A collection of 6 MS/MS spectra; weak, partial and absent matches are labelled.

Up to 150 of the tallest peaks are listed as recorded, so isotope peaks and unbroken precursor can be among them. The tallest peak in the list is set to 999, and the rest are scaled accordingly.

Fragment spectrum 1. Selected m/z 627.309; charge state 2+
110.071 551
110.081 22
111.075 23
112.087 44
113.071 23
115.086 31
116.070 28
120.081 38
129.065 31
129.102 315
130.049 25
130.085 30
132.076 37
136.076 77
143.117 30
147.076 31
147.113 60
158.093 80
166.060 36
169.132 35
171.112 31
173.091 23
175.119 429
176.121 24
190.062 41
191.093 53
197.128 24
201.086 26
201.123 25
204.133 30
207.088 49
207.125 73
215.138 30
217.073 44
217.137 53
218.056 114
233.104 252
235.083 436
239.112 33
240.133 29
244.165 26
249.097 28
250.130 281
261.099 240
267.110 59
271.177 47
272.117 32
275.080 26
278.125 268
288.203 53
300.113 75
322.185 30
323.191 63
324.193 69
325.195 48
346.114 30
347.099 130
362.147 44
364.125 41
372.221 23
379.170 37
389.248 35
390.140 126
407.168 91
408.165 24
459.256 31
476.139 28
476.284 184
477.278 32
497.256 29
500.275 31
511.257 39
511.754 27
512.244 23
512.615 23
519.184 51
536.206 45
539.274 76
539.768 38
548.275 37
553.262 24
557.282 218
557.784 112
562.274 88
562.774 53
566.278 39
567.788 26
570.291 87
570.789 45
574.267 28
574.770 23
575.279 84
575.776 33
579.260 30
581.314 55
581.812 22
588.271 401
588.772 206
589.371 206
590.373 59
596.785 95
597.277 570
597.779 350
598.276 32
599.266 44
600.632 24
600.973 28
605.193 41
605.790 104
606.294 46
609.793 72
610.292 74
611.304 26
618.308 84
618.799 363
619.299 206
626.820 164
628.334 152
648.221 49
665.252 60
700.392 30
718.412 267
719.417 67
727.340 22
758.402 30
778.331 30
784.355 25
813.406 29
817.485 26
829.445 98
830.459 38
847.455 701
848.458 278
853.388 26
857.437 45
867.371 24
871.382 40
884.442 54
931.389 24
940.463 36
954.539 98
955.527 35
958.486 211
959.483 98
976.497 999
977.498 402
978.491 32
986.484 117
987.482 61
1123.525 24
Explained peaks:
mz,ion
175.12,y1
288.20,y2
389.25,y3
476.28,y4
589.37,y5
718.41,y6
847.46,y7
976.50,y8
557.28,y9^2
278.13,b2
407.17,b3
536.21,b4
665.25,b5
778.33,b6
158.09,y1-NH3
271.18,y2-NH3
372.22,y3-NH3
459.26,y4-NH3
829.45,y7-H2O
958.49,y8-H2O
548.28,y9-H2O^2
261.10,b2-NH3
390.14,b3-NH3
519.18,b4-NH3
648.22,b5-NH3
113.07,a1
250.13,a2
379.17,a3
618.31,parent-H2O^2
618.80,parent-NH3^2
197.13,internal-TL-H2O
201.12,internal-IS
215.14,internal-TL
239.11,internal-HE-CO
249.10,internal-HE-H2O
267.11,internal-HE
110.07,immonium H
112.09,immonium R-NH3
111.08,immonium H M+1
176.12,y1 M+1
557.78,y9^2 M+1
590.37,y5 M+1
619.30,parent-NH3^2 M+1
719.42,y6 M+1
848.46,y7 M+1
959.48,y8-H2O M+1
977.50,y8 M+1
Match: (+26)-NHEEEISTLR [high]
Mods: an acetaldehyde adduct on the N-terminus; Matched intensity: 52%; Bonds covered: 9 of 9; Taxon: Homo sapiens; Neutral mass: 1252.603 Da

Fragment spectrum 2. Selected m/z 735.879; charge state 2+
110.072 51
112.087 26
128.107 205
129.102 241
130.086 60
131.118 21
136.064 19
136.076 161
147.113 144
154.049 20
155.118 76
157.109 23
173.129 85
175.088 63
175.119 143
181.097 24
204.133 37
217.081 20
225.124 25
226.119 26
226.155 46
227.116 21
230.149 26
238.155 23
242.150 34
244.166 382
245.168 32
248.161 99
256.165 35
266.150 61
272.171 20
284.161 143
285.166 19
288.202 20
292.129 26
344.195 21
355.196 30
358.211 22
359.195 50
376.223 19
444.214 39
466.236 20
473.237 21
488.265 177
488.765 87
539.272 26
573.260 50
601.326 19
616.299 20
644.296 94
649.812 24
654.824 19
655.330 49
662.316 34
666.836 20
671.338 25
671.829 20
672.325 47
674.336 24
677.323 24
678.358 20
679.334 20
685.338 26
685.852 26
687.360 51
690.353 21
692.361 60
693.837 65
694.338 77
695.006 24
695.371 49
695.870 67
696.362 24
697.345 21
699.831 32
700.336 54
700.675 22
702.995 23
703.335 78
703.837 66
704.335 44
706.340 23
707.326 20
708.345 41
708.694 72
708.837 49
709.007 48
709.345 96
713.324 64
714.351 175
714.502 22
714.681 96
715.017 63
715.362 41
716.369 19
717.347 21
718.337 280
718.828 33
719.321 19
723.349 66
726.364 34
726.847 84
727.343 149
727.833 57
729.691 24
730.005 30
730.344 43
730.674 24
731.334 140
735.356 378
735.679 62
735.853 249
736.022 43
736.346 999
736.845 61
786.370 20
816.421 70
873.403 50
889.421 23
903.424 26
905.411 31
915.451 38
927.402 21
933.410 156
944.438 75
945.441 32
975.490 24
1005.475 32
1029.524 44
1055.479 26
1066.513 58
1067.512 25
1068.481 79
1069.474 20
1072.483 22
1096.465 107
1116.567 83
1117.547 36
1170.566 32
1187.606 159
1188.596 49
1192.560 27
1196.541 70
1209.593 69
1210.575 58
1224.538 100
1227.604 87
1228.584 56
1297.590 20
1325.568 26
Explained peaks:
mz,ion
147.11,y1
244.17,y2
359.20,y3
473.24,y4
601.33,y5
816.42,y7
1029.52,y9
1116.57,y10
1187.61,y11
284.16,b2
355.20,b3
1227.60,b11
129.10,y1-H2O
130.09,y1-NH3
226.16,y2-H2O
1170.57,y11-NH3
649.81,y12-NH3^2
266.15,b2-H2O
1209.59,b11-H2O
1210.58,b11-NH3
128.11,a1
256.17,a2
344.20,internal-TNK
245.17,y2 M+1
285.17,b2 M+1
Match: (ac)-LQASNVTNKNDPK [moderate]
Neutral mass: 1469.743 Da

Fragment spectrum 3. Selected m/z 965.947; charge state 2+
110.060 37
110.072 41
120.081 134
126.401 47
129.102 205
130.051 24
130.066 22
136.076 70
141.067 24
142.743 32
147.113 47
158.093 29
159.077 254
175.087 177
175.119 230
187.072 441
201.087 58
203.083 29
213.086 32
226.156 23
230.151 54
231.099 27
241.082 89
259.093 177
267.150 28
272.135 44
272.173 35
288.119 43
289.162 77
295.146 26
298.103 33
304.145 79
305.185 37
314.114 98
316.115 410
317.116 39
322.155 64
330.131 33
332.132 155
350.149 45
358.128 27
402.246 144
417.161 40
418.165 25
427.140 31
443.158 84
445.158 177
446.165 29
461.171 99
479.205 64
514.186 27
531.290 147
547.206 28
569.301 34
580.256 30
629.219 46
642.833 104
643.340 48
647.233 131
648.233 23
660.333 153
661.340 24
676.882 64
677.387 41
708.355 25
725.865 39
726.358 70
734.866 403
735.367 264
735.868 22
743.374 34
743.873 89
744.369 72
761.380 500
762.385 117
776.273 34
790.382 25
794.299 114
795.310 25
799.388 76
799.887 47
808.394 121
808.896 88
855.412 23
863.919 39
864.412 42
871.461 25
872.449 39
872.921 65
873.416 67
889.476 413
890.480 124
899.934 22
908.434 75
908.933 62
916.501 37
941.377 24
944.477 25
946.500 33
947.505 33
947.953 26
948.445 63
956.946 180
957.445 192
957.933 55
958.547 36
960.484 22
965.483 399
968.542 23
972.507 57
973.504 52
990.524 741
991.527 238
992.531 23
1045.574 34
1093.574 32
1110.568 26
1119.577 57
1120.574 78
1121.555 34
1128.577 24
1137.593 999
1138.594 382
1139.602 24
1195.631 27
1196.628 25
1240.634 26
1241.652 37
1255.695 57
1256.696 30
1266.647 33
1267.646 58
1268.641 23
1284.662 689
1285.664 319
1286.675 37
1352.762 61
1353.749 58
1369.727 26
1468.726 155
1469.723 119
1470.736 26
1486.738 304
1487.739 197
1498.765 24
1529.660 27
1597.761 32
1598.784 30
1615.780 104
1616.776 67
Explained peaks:
mz,ion
175.12,y1
289.16,y2
402.25,y3
531.29,y4
660.33,y5
761.38,y6
889.48,y7
990.52,y8
1137.59,y9
569.30,y9^2
1284.66,y10
642.83,y10^2
1486.74,y11
743.87,y11^2
1615.78,y12
808.39,y12^2
872.92,y13^2
908.43,y14^2
187.07,b2
316.12,b3
445.16,b4
647.23,b5
794.30,b6
941.38,b7
1529.66,b12
158.09,y1-NH3
272.14,y2-NH3
743.37,y6-H2O
871.46,y7-H2O
872.45,y7-NH3
972.51,y8-H2O
1119.58,y9-H2O
1120.57,y9-NH3
1266.65,y10-H2O
1267.65,y10-NH3
1468.73,y11-H2O
734.87,y11-H2O^2
1597.76,y12-H2O
799.39,y12-H2O^2
298.10,b3-H2O
629.22,b5-H2O
159.08,a2
288.12,a3
417.16,a4
956.95,parent-H2O^2
201.09,internal-AE
213.09,internal-TE-H2O
230.15,internal-TK
231.10,internal-TE
241.08,internal-EE-H2O
259.09,internal-EE
267.15,internal-FF-CO
295.15,internal-FF
322.16,internal-W(ox)F-CO
330.13,internal-AEE
350.15,internal-W(ox)F
443.16,internal-EEW(ox)-H2O
461.17,internal-EEW(ox)
120.08,immonium F
317.12,b3 M+1
446.17,b4 M+1
643.34,y10^2 M+1
648.23,b5 M+1
661.34,y5 M+1
735.37,y11-H2O^2 M+1
735.87,y11-H2O^2 M+2
744.37,y11^2 M+1
762.39,y6 M+1
795.31,b6 M+1
799.89,y12-H2O^2 M+1
808.90,y12^2 M+1
873.42,y13^2 M+1
890.48,y7 M+1
908.93,y14^2 M+1
957.45,parent-H2O^2 M+1
973.50,y8-H2O M+1
991.53,y8 M+1
992.53,y8 M+2
1138.59,y9 M+1
1139.60,y9 M+2
1268.64,y10-NH3 M+1
1285.66,y10 M+1
1286.68,y10 M+2
1469.72,y11-H2O M+1
1470.74,y11-H2O M+2
1487.74,y11 M+1
1616.78,y12 M+1
Match: DAEEW(ox)FFTKTEELNR [high]
Mods: oxidation on W5; Matched intensity: 79%; Bonds covered: 14 of 14; Taxon: Homo sapiens; Neutral mass: 1929.879 Da

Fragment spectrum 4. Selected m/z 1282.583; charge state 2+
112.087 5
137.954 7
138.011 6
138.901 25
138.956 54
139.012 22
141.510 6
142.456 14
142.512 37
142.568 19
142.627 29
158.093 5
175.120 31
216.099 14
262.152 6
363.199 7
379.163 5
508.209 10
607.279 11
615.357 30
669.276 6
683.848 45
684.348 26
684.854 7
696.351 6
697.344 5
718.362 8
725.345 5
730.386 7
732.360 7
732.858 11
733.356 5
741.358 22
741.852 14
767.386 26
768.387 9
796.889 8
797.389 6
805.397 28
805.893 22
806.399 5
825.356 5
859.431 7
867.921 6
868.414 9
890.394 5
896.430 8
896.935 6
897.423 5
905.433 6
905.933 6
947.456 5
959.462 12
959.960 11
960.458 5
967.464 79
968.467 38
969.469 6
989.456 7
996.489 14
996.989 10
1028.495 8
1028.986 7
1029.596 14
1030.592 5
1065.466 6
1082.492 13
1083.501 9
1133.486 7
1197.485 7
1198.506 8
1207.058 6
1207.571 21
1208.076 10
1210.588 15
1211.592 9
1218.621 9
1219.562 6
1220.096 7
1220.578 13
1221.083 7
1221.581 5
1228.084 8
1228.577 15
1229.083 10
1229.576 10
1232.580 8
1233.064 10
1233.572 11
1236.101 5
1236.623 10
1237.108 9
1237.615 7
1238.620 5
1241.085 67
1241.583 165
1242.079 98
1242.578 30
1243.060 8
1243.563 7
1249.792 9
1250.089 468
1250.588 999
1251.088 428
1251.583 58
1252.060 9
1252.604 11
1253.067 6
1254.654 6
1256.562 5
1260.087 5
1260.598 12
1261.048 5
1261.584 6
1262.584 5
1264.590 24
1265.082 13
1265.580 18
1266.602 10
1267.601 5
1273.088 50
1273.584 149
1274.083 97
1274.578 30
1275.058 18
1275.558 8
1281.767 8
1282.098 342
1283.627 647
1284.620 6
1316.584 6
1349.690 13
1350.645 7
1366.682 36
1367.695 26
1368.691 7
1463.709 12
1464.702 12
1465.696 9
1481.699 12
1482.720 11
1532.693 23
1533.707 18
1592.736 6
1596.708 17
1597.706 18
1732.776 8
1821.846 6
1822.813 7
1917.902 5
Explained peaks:
mz,ion
175.12,y1
262.15,y2
363.20,y3
696.35,y5
767.39,y6
896.43,y7
967.46,y8
1082.49,y9
1210.59,y10
1366.68,y11
683.85,y11^2
1481.70,y12
741.36,y12^2
805.40,y13^2
905.43,y15^2
1028.50,y17^2
216.10,b2
379.16,b3
508.21,b4
607.28,b5
825.36,b7
1197.49,b10
1596.71,b13
158.09,y1-NH3
1065.47,y9-NH3
1463.71,y12-H2O
1464.70,y12-NH3
732.36,y12-H2O^2
732.86,y12-NH3^2
1592.74,y13-NH3
796.89,y13-NH3^2
996.49,y17-CH4SO^2
1532.69,b13-CH4SO
1732.78,b15-CH4SO
890.39,b15-NH3^2
1250.09,parent-CH4SO^2
1273.09,parent-H2O^2
1273.58,parent-NH3^2
112.09,immonium R-NH3
684.35,y11^2 M+1
684.85,y11^2 M+2
733.36,y12-NH3^2 M+1
768.39,y6 M+1
797.39,y13-NH3^2 M+1
805.89,y13^2 M+1
806.40,y13^2 M+2
905.93,y15^2 M+1
968.47,y8 M+1
969.47,y8 M+2
996.99,y17-CH4SO^2 M+1
1083.50,y9 M+1
1211.59,y10 M+1
1250.59,parent-CH4SO^2 M+1
1251.09,parent-CH4SO^2 M+2
1251.58,parent-CH4SO^2 M+3
1274.08,parent-NH3^2 M+1
1274.58,parent-NH3^2 M+2
1367.70,y11 M+1
1368.69,y11 M+2
1465.70,y12-NH3 M+1
1533.71,b13-CH4SO M+1
1597.71,b13 M+1
Match: SQYEVM(ox)AEQN(deam)RKDAEAWFTSR picked at isotope +1 [high]
Mods: oxidation on M6 and deamidation on N10; Matched intensity: 58%; Bonds covered: 18 of 20; Taxon: Homo sapiens; Neutral mass: 2563.151 Da (M+1 peak)

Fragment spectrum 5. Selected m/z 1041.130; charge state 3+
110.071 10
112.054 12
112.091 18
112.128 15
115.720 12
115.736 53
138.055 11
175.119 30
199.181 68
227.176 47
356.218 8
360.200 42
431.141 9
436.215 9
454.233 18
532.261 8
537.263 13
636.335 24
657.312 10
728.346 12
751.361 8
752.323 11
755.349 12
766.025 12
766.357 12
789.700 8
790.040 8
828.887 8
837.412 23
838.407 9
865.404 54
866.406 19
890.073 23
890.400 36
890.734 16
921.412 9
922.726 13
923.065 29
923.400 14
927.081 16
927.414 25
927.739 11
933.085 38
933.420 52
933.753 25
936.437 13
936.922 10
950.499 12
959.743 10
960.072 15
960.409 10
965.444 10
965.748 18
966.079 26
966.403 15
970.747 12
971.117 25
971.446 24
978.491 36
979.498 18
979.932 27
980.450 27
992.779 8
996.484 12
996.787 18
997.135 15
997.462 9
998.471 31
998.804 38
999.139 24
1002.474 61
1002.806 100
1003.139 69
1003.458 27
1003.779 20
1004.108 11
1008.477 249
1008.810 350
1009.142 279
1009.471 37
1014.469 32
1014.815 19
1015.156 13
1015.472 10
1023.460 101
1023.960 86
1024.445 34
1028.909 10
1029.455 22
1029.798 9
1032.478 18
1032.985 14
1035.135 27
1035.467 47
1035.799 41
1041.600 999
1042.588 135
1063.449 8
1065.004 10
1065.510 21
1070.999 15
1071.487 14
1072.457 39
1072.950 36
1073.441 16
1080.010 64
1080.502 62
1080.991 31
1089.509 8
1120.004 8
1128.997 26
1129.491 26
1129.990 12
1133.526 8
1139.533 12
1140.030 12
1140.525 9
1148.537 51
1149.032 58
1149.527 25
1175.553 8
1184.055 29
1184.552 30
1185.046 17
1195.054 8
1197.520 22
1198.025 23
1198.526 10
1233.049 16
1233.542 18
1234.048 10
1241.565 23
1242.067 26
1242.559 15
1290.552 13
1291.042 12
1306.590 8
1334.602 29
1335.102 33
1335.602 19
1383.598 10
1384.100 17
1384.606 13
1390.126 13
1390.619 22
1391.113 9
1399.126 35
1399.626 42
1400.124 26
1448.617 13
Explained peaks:
mz,ion
175.12,y1
436.22,y4
537.26,y5
636.34,y6
751.36,y7
454.23,y8^2
1072.46,y20^2
1129.00,y21^2
1197.52,y22^2
1233.05,y23^2
1290.55,y24^2
1383.60,y26^2
922.73,y26^3
227.18,b2
356.22,b3
657.31,b6
728.35,b7
865.40,b8
978.49,b9
1065.51,b10
532.26,y10-H3PO4^2
755.35,y15-H3PO4^2
828.89,y16-H3PO4^2
936.44,y18-H3PO4^2
979.93,y19-H3PO4^2
1023.46,y20-H3PO4^2
1063.45,y20-H2O^2
1080.01,y21-H3PO4^2
1148.54,y22-H3PO4^2
1184.06,y23-H3PO4^2
1241.57,y24-H3PO4^2
1399.13,y27-H3PO4^2
199.18,a2
837.41,a8
950.50,a9
1008.48,parent-H3PO4^3
1035.14,parent-H2O^3
431.14,internal-EGED
110.07,immonium H
866.41,b8 M+1
923.07,y26^3 M+1
923.40,y26^3 M+2
979.50,b9 M+1
1008.81,parent-H3PO4^3 M+1
1009.14,parent-H3PO4^3 M+2
1009.47,parent-H3PO4^3 M+3
1023.96,y20-H3PO4^2 M+1
1035.47,parent-H2O^3 M+1
1035.80,parent-H2O^3 M+2
1072.95,y20^2 M+1
1080.50,y21-H3PO4^2 M+1
1129.49,y21^2 M+1
1129.99,y21^2 M+2
1149.03,y22-H3PO4^2 M+1
1149.53,y22-H3PO4^2 M+2
1184.55,y23-H3PO4^2 M+1
1185.05,y23-H3PO4^2 M+2
1198.03,y22^2 M+1
1198.53,y22^2 M+2
1233.54,y23^2 M+1
1234.05,y23^2 M+2
1242.07,y24-H3PO4^2 M+1
1242.56,y24-H3PO4^2 M+2
1291.04,y24^2 M+1
1384.10,y26^2 M+1
1384.61,y26^2 M+2
1399.63,y27-H3PO4^2 M+1
1400.12,y27-H3PO4^2 M+2
Match: LLEGEDAHLSSSQFSSGSQSS(ph)RDVTSSSR [low]; LLEGEDAHLSSSQFSSGSQS(ph)SRDVTSSSR [very low]; LLEGEDAHLSSSQFSS(ph)GSQSSRDVTSSSR [very low]; LLEGEDAHLSSSQFSSGS(ph)QSSRDVTSSSR [very low]
These differ only in where the modification sits.
Taxon: Homo sapiens; Neutral mass: 3120.368 Da

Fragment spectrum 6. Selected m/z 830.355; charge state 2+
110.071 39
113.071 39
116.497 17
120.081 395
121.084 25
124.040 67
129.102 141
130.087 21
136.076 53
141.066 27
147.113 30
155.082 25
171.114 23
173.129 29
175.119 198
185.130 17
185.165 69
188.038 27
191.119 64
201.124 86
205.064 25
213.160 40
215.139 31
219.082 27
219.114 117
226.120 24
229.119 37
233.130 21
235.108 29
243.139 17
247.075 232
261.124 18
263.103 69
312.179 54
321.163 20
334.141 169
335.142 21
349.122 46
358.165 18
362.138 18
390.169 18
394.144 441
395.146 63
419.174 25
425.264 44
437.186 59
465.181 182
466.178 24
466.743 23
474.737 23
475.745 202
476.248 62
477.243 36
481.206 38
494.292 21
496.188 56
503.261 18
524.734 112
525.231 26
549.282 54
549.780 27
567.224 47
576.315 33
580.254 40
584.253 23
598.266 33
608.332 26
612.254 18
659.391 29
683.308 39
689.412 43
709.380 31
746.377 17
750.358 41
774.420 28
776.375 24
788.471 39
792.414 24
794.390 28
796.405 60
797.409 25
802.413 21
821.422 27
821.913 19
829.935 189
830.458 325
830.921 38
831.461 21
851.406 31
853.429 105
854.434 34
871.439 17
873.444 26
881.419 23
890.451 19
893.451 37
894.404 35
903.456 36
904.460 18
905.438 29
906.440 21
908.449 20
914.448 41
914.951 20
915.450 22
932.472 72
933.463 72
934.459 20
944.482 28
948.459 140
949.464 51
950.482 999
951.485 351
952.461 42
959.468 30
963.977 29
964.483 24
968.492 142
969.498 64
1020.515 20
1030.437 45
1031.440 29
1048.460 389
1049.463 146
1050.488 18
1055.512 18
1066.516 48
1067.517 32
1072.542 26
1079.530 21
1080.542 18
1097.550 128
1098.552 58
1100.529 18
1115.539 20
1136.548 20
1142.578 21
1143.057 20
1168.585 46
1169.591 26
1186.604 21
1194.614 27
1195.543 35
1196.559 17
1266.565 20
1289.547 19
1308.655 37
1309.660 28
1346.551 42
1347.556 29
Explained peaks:
mz,ion
175.12,y1
312.18,y2
425.26,y3
1048.46,y9
524.73,y9^2
598.27,y10^2
1266.57,y11
247.08,b2
394.14,b3
465.18,b4
612.25,b5
608.33,y5-H3PO4
709.38,y6-H3PO4
796.41,y7-H3PO4
853.43,y8-H3PO4
950.48,y9-H3PO4
475.75,y9-H3PO4^2
1097.55,y10-H3PO4
549.28,y10-H3PO4^2
1168.59,y11-H3PO4
219.08,a2
437.19,a4
584.25,a5
155.08,internal-PG
191.12,internal-FA-CO
219.11,internal-FA
235.11,internal-DF-CO
263.10,internal-DF
334.14,internal-DFA
481.21,internal-DFAF
110.07,immonium H
120.08,immonium F
121.08,immonium F M+1
335.14,internal-DFA M+1
395.15,b3 M+1
476.25,y9-H3PO4^2 M+1
525.23,y9^2 M+1
549.78,y10-H3PO4^2 M+1
797.41,y7-H3PO4 M+1
854.43,y8-H3PO4 M+1
951.49,y9-H3PO4 M+1
1049.46,y9 M+1
1098.55,y10-H3PO4 M+1
1169.59,y11-H3PO4 M+1
Match: MDFAFPGSTNS(ph)LHR [high]; MDFAFPGST(ph)NSLHR [very low]
These differ only in where the modification sits.
Mods: phosphorylation on S11; Matched intensity: 57%; Bonds covered: 7 of 13; Taxon: Homo sapiens; Neutral mass: 1658.695 Da

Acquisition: Material from Homo sapiens was analysed. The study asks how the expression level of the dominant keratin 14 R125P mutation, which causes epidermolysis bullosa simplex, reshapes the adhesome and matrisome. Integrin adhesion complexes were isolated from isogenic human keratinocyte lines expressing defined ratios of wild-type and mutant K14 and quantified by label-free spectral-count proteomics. Recorded for this sample: material: integrin adhesion complexes from keratinocytes; time: 72 h culture; extract: DTBP-crosslinked integrin adhesion complex isolation, in-gel trypsin digestion. Digestion enzyme: trypsin. Acquisition instrument: Q Exactive HF.